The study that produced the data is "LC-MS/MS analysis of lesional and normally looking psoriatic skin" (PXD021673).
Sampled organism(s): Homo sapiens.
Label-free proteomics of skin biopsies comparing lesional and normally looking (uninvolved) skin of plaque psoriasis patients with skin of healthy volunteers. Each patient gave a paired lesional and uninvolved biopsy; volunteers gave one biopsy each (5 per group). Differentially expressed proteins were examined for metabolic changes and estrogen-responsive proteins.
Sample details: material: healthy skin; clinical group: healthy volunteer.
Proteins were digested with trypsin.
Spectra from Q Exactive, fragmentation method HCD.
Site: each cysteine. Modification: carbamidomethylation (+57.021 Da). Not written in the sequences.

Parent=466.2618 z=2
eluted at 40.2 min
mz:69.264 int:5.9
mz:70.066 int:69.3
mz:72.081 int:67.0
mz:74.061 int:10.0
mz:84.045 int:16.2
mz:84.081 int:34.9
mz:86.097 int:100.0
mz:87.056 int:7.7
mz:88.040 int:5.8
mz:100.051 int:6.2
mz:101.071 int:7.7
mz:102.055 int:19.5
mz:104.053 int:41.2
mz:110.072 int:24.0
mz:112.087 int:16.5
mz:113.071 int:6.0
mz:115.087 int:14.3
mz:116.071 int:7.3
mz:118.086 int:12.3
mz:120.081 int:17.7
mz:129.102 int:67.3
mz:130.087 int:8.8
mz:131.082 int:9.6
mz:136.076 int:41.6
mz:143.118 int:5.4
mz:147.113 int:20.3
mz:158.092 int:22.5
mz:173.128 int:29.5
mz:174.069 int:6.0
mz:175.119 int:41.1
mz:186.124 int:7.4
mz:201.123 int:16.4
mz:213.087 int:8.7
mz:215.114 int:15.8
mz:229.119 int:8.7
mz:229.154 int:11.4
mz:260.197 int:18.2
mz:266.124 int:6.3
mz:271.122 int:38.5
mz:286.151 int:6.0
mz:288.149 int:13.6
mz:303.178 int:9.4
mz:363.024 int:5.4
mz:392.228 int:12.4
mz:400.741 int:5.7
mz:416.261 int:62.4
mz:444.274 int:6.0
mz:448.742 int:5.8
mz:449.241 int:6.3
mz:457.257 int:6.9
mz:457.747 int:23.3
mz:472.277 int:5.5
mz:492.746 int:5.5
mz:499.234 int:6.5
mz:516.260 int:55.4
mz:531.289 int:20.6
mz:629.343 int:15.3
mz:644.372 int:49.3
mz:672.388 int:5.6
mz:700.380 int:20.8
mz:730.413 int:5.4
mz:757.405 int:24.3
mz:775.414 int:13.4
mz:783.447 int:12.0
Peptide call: MRLDLAGR (prob. 85%); or MRIDIAGR (prob. 15%)
Mass alone cannot separate the I and L versions.
Elemental formula: C38H70N14O11S
Monoisotopic mass: 930.5069 Da
Precursor error: +2.3 ppm
Explained intensity: 51%
Observed mass: 930.509 Da
Order taken from the database: none
Ions assigned, assuming the first:
mz:69.264 int:5.9 = unknown
mz:70.066 int:69.3 = unknown
mz:72.081 int:67.0 = unknown
mz:74.061 int:10.0 = unknown
mz:84.045 int:16.2 = unknown
mz:84.081 int:34.9 = unknown
mz:86.097 int:100.0 = immonium L/I
mz:87.056 int:7.7 = unknown
mz:88.040 int:5.8 = immonium D
mz:100.051 int:6.2 = unknown
mz:101.071 int:7.7 = unknown
mz:102.055 int:19.5 = unknown
mz:104.053 int:41.2 = immonium M
mz:110.072 int:24.0 = unknown
mz:112.087 int:16.5 = immonium R-NH3
mz:113.071 int:6.0 = unknown
mz:115.087 int:14.3 = unknown
mz:116.071 int:7.3 = unknown
mz:118.086 int:12.3 = unknown
mz:120.081 int:17.7 = unknown
mz:129.102 int:67.3 = unknown
mz:130.087 int:8.8 = unknown
mz:131.082 int:9.6 = unknown
mz:136.076 int:41.6 = unknown
mz:143.118 int:5.4 = unknown
mz:147.113 int:20.3 = unknown
mz:158.092 int:22.5 = y(1)-NH3
mz:173.128 int:29.5 = unknown
mz:174.069 int:6.0 = unknown
mz:175.119 int:41.1 = y(1)
mz:186.124 int:7.4 = unknown
mz:201.123 int:16.4 = internal LD-CO
mz:213.087 int:8.7 = unknown
mz:215.114 int:15.8 = y(2)-NH3
mz:229.119 int:8.7 = internal LD
mz:229.154 int:11.4 = unknown
mz:260.197 int:18.2 = unknown
mz:266.124 int:6.3 = unknown
mz:271.122 int:38.5 = b(2)-NH3
mz:286.151 int:6.0 = y(3)-NH3
mz:288.149 int:13.6 = b(2)
mz:303.178 int:9.4 = y(3)
mz:363.024 int:5.4 = unknown
mz:392.228 int:12.4 = y(7)-NH3^2
mz:400.741 int:5.7 = y(7)^2
mz:416.261 int:62.4 = y(4)
mz:444.274 int:6.0 = unknown
mz:448.742 int:5.8 = unknown
mz:449.241 int:6.3 = unknown
mz:457.257 int:6.9 = precursor-H2O^2
mz:457.747 int:23.3 = precursor-NH3^2
mz:472.277 int:5.5 = unknown
mz:492.746 int:5.5 = unknown
mz:499.234 int:6.5 = b(4)-NH3
mz:516.260 int:55.4 = b(4)
mz:531.289 int:20.6 = y(5)
mz:629.343 int:15.3 = b(5)
mz:644.372 int:49.3 = y(6)
mz:672.388 int:5.6 = a(6)
mz:700.380 int:20.8 = b(6)
mz:730.413 int:5.4 = unknown
mz:757.405 int:24.3 = b(7)
mz:775.414 int:13.4 = unknown
mz:783.447 int:12.0 = y(7)-NH3